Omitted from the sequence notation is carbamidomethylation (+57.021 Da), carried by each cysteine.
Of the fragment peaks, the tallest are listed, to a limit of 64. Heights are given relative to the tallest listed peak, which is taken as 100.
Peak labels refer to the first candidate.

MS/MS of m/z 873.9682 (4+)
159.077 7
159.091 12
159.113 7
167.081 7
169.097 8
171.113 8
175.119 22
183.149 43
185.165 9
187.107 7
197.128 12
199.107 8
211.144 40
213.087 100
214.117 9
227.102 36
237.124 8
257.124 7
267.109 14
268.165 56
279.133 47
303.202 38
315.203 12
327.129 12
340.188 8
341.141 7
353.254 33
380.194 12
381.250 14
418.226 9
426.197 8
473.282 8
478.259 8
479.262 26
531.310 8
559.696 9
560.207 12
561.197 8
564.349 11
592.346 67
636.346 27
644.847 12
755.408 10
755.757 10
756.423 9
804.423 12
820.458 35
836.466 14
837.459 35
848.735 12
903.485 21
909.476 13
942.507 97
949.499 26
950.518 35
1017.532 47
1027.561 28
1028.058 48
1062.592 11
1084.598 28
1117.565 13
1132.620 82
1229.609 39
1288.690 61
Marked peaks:
mz,ion
303.202,y3
418.226,y4
531.310,y5
836.466,y16++
942.507,y18++
1027.561,y20++
1132.620,y22++
755.408,y22+++
479.262,b4
592.346,b5
804.423,b7
903.485,b8
1017.532,b9
1229.609,b11
185.165,a2
564.349,a5
268.165,PLG internal
327.129,NPD internal
380.194,EHL internal
381.250,PLGL internal
426.197,PDVN internal
1028.058,y20++ isotope
Suggested sequence: LVEHLPDVNPDPLGLPDAVMMRPSVVAVLDGVK (confidence 0.90)
PTMs: none; Theoretical neutral mass: 3491.8520 Da; Bonds covered: 12 of 32; Protein: Anthranilate synthase component 1 (trpE, Q5LRI2); Location: 137-169; Taxon: Ruegeria pomeroyi; Measured neutral mass: 3491.844 Da

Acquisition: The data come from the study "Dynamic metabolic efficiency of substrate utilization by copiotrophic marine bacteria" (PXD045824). The study covers Alteromonas macleodii and Ruegeria pomeroyi DSS-3. Recorded for this sample: strain: DSS-3; material: cells; medium: acetate. The digesting enzyme was trypsin. Instrument: Orbitrap Fusion.